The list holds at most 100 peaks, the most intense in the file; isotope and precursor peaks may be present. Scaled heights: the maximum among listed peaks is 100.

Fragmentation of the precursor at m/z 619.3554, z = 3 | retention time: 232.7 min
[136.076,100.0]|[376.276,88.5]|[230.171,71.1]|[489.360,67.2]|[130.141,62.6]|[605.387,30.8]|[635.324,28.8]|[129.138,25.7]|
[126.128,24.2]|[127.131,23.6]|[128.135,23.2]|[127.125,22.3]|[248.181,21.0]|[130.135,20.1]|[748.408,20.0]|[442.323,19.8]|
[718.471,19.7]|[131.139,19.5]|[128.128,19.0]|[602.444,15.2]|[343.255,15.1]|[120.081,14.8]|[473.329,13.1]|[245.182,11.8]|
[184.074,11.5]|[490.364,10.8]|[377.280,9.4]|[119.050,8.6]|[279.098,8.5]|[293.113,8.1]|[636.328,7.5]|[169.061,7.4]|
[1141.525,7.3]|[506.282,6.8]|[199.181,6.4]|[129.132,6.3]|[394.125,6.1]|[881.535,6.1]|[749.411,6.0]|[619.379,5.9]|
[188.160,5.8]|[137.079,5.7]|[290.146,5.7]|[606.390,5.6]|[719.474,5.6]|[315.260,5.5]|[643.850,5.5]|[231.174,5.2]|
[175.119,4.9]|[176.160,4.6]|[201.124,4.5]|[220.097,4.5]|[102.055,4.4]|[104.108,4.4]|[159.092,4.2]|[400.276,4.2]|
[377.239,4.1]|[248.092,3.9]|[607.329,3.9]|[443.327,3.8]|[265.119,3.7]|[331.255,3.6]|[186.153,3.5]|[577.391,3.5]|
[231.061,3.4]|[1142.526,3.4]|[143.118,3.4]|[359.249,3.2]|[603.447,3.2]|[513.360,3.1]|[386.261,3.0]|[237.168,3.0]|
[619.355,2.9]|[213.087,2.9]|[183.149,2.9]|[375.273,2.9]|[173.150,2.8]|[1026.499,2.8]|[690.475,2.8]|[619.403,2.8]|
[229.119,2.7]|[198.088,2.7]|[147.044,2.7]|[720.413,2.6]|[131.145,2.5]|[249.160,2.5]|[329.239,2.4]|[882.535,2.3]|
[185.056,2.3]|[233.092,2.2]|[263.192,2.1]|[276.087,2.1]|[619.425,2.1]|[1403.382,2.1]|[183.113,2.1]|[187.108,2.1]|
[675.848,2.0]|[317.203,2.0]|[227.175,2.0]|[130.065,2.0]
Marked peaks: 136.076 is imm(Y), 376.276 is y1, 230.171 is whole tag, 489.360 is y2, 130.141 is reporter, 635.324 is b3, 129.138 is reporter, 126.128 is reporter, 127.131 is reporter, 128.135 is reporter, 127.125 is reporter, 130.135 is reporter, 748.408 is b4, 131.139 is reporter, 128.128 is reporter, 602.444 is y3, 120.081 is imm(F), 245.182 is y2++, 490.364 is y2 M+1, 377.280 is y1 M+1, 279.098 is internal-YD, 636.328 is b3 M+1, 1141.525 is b7, 506.282 is b2, 199.181 is internal-LL-CO, 129.132 is reporter, 394.125 is internal-YDD, 749.411 is b4 M+1, 137.079 is imm(Y) M+1, 231.174 is whole tag M+1, 201.124 is internal-DL-CO, 102.055 is imm(E), 377.239 is b1, 607.329 is a3, 231.061 is internal-DD, 1142.526 is b7 M+1, 359.249 is y1-NH3, 603.447 is y3 M+1, 619.355 is precursor+++, 1026.499 is b6, 229.119 is internal-DL, 720.413 is a4, 131.145 is reporter, 227.175 is internal-LL
Sequences that fit:
1. [TMT6plex]-FEELYDDLLLK[TMT6plex] - very high
Modified residues: a TMT 6/10/11-plex tag on the N-terminus and a TMT 6/10/11-plex tag on K11
Formula: C82[13C]8H140N14[15N]2O25
Intensity explained: 71%
Precursor neutral mass: 1855.044 Da
Order taken from the database: Y5-D6

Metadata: Proteins were proteolysed with trypsin. MS/MS on Q Exactive HF, fragmentation by HCD.